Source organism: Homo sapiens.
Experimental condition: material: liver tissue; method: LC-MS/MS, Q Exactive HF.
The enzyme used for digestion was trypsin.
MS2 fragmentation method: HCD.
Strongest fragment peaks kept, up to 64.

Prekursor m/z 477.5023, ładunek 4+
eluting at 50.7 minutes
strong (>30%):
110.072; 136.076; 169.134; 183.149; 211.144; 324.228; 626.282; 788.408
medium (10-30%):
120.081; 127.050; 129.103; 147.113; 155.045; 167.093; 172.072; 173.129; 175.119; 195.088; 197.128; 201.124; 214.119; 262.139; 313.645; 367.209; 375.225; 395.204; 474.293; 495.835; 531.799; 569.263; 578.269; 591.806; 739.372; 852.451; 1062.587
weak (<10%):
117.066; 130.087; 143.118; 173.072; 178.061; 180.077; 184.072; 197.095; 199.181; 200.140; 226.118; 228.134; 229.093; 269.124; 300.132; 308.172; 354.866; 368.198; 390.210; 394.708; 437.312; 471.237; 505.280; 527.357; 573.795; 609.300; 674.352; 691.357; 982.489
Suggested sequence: VNINGGAVSLGHPIGMSGAR
Certainty: high
Alternative assignments: -
Modifications: none
Elemental formula: C80H135N27O25S
Theoretical neutral mass: 1905.9843 Da
Precursor error: -2.2 ppm
Explained intensity: 27%
Observed mass: 1905.980 Da
Residues whose order the peaks leave open: V1-N2, I3-V8, S9-L10, G11-H12, G15-M16, S17-A19
Assignments:
110.072 → imm H
175.119 → y1
214.119 → b2
228.134 → int(GAV)
229.093 → int(NGG)
300.132 → int(NGGA)
308.172 → int(LGH)
390.210 → y4
394.708 → y8(2+)
395.204 → int(SLGH)
578.269 → y6
591.806 → y12(2+)
609.300 → b7-17
691.357 → y7
788.408 → y8
982.489 → y10